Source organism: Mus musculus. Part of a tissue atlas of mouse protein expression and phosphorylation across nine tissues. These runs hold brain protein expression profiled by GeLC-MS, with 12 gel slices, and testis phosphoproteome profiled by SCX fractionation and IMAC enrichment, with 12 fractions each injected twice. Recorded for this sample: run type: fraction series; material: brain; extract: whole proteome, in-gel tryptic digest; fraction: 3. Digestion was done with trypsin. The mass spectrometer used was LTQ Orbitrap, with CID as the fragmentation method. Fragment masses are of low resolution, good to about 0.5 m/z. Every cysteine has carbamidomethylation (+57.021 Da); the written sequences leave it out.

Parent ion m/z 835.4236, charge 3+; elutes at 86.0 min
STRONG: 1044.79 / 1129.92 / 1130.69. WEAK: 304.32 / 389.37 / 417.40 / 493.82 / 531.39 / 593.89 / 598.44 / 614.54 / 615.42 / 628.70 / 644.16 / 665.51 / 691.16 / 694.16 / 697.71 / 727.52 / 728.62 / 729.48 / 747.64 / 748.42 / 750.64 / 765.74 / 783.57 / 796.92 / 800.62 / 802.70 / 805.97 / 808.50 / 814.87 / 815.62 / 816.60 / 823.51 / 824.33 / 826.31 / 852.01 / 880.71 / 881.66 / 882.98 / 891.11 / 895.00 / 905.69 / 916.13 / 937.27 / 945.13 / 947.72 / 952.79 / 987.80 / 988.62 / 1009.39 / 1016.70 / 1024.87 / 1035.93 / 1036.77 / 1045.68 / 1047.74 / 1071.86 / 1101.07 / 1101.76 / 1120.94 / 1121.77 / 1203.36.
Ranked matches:
#1 VFGLNTLMEIVTEAGPGSGEGNRR, probability 99%
Modified residues: none
Calculated mass: 2503.2489 Da
Backbone bonds with an ion: 7 of 23
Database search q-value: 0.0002
From protein: MAP kinase-activating death domain protein (Madd, Q80U28)
Peaks accounted for:
y22++	1129.92
y20++	1044.79
y17++	880.71
y19++	987.80
y18++ or b19++	937.27
y23+++	802.70
y22-H2O++ or y22-NH3++	1120.94
y20-H2O++ or y20-NH3++	1035.93
y23++	1203.36
y21++	1101.07
y16++	814.87
b3	304.32
b5	531.39